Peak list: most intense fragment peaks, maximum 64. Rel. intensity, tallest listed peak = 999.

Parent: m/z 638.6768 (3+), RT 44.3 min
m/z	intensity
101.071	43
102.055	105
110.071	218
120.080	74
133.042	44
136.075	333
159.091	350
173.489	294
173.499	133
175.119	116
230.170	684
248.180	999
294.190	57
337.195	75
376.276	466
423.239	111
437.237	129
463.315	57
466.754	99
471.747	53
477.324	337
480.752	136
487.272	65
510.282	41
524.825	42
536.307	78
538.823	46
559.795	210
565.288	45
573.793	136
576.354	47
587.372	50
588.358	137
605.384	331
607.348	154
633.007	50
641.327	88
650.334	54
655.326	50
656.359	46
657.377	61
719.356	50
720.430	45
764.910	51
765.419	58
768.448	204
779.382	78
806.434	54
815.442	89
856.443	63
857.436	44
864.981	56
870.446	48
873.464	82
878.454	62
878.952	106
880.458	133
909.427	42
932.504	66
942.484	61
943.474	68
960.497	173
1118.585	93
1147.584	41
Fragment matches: 376.276 -> y1 +K[TMT6plex], 477.324 -> y2 +T, 605.384 -> y3 +Q, 768.448 -> y4 +Y, 337.195 -> b4 2+, 873.464 -> b6 +AE, 437.237 -> b6 2+, 960.497 -> b7 +S, 480.752 -> b7 2+, 573.793 -> b8 2+ +W, 655.326 -> b9 2+ +Y, 719.356 -> b10 2+ +Q, 587.372 -> y3-H2O, 588.358 -> y3-NH3, 294.190 -> y3-H2O 2+, 656.359 -> b4-NH3, 856.443 -> b6-NH3, 942.484 -> b7-H2O, 943.474 -> b7-NH3, 471.747 -> b7-H2O 2+, 932.504 -> a7, 633.007 -> prec-NH3 3+, 101.071 -> Q immonium, 102.055 -> E immonium, 136.075 -> Y immonium, 159.091 -> W immonium, 230.170 -> cleaved tag
Ranking:
1) [TMT6plex]-SRAEAESWYQTK[TMT6plex] | 0.99
Precursor error: +1.9 ppm
Matched intensity: 52%
Backbone bonds with an ion: 7 of 11
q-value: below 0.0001
Observed mass: 1913.009 Da
Order not shown by the fragments: S1-E4, A5-E6

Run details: The sample is from Sus scrofa domesticus. Recorded for this sample: strain: Large White; material: myocardial tissue. The digest was prepared with trypsin. Fragment spectra were generated by HCD and measured on Orbitrap Fusion.